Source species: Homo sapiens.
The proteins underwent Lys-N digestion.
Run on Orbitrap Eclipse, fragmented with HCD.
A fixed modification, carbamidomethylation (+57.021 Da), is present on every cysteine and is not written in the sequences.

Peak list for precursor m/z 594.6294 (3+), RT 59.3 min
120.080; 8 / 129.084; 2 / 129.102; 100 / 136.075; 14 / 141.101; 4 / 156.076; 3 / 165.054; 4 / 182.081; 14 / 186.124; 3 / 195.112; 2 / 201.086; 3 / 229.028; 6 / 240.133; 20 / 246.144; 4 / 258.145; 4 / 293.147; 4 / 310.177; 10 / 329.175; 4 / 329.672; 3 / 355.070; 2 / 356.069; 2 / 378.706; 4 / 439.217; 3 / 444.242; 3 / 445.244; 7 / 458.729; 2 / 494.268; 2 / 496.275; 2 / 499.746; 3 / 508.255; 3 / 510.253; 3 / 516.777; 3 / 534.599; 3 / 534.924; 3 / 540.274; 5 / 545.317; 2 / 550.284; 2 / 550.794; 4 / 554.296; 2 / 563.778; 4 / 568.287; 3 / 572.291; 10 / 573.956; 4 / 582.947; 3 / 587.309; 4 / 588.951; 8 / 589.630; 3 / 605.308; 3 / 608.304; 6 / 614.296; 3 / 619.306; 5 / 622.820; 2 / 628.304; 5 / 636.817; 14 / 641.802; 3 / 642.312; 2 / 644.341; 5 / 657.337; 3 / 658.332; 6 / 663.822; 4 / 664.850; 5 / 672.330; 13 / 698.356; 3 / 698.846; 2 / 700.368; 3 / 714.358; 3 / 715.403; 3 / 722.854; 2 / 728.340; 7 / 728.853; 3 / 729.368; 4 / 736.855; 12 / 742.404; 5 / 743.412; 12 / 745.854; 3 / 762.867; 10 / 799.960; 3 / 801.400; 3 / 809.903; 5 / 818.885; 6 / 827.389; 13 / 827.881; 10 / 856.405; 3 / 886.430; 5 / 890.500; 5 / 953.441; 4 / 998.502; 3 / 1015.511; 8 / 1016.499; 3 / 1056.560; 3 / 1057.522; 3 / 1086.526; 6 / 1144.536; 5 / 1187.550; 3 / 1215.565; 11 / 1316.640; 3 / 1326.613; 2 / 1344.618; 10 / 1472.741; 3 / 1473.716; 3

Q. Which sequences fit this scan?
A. KEEIERMVQEAEKY
Conf.: very strong, 99%

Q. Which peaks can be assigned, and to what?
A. 136.075 [Y immonium]; 182.081 [y1]; 240.133 [b2-H2O]; 258.145 [b2]; 293.147 [y2-NH3]; 310.177 [y2]; 439.217 [y3]; 458.729 [b7²⁺]; 499.746 [b8-NH3²⁺]; 510.253 [y4]; 563.778 [b9-NH3²⁺]; 568.287 [y9-H2O²⁺]; 572.291 [b9²⁺]; 588.951 [precursor-NH3³⁺]; 628.304 [b10-NH3²⁺]; 636.817 [b10²⁺]; 641.802 [y10²⁺]; 663.822 [b11-NH3²⁺]; 672.330 [b11²⁺]; 698.356 [y11²⁺]; 728.340 [b12-NH3²⁺]; 736.855 [b12²⁺]; 762.867 [y12²⁺]; 818.885 [y13-NH3²⁺]; 827.389 [y13²⁺]; 998.502 [b8-NH3]; 1015.511 [b8]; 1326.613 [b11-NH3]